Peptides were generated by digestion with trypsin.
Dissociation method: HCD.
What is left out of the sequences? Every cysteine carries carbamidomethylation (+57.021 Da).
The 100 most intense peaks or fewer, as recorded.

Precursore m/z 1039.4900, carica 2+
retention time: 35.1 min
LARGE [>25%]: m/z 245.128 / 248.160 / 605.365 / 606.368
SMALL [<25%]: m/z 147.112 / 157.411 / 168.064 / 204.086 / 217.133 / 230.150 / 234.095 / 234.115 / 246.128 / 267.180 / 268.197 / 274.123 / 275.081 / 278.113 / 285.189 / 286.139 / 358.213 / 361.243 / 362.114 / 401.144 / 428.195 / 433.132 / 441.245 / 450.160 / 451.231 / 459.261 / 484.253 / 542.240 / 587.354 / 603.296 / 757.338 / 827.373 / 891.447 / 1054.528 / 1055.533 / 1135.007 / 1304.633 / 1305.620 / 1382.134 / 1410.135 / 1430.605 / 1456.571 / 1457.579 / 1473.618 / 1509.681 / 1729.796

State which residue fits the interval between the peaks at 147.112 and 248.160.
Delta = 101.048; match: threonine (T) (residue mass 101.048).

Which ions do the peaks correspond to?
147.112 is y1; 217.133 is internal PF-CO; 230.150 is y2-H2O; 245.128 is internal PF; 246.128 is internal LC-CO; 248.160 is y2; 267.180 is b2-H2O; 274.123 is internal LC; 275.081 is internal CN; 278.113 is internal YN; 285.189 is b2; 358.213 is internal PFI; 361.243 is y3; 362.114 is internal CNS; 428.195 is b3-NH3; 450.160 is internal YNGD; 459.261 is internal PFIT; 542.240 is b4-NH3; 587.354 is y5-H2O; 605.365 is y5; 606.368 is y5 13C; 757.338 is b6-NH3; 891.447 is y8; 1054.528 is y9; 1055.533 is y9 13C; 1304.633 is y11; 1456.571 is b12-NH3; 1457.579 is b12-NH3 13C; 1473.618 is b12

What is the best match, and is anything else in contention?
(carb)-KLCNSQSYYNGDPFITK (0.99)